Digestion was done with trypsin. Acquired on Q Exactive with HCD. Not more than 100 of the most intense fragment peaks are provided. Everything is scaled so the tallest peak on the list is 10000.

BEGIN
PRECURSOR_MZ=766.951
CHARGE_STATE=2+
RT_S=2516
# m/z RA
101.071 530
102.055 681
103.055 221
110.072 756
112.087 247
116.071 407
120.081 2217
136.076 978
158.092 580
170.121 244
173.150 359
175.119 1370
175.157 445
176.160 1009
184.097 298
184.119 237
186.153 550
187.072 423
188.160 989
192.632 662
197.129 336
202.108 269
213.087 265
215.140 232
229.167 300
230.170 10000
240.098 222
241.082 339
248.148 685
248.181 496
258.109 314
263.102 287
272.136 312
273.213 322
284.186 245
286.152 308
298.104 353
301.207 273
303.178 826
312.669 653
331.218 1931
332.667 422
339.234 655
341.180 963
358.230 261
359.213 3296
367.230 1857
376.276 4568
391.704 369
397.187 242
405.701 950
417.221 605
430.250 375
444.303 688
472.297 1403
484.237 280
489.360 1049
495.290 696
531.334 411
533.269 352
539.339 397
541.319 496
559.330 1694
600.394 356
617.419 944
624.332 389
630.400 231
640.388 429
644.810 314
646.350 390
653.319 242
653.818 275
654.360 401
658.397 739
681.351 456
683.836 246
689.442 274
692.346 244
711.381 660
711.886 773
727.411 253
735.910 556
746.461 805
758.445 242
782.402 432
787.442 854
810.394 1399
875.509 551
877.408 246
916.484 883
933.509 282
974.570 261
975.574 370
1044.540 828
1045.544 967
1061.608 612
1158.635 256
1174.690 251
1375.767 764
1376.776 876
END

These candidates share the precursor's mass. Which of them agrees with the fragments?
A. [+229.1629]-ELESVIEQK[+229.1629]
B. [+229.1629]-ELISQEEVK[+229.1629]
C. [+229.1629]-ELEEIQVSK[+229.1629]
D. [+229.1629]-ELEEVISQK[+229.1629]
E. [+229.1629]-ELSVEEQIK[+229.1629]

E, that is, [+229.1629]-ELSVEEQIK[+229.1629]. The b and y ion matches total 7 for A, 5 for B, 5 for C, 5 for D and 15 for E.

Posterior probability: 0.99
Peak labels: 101.071 [Imm-Q]; 102.055 [Imm-E]; 230.170 [tag ion]; 331.218 [a1]; 359.213 [b1]; 376.276 [y1]; 444.303 [a2]; 472.297 [b2]; 489.360 [y2]; 531.334 [a3]; 541.319 [b3-H2O]; 559.330 [b3]; 600.394 [y3-NH3]; 617.419 [y3]; 630.400 [a4]; 640.388 [b4-H2O]; 658.397 [b4]; 746.461 [y4]; 787.442 [b5]; 875.509 [y5]; 916.484 [b6]; 974.570 [y6]; 1044.540 [b7]; 1045.544 [b7 iso1]; 1061.608 [y7]; 1174.690 [y8]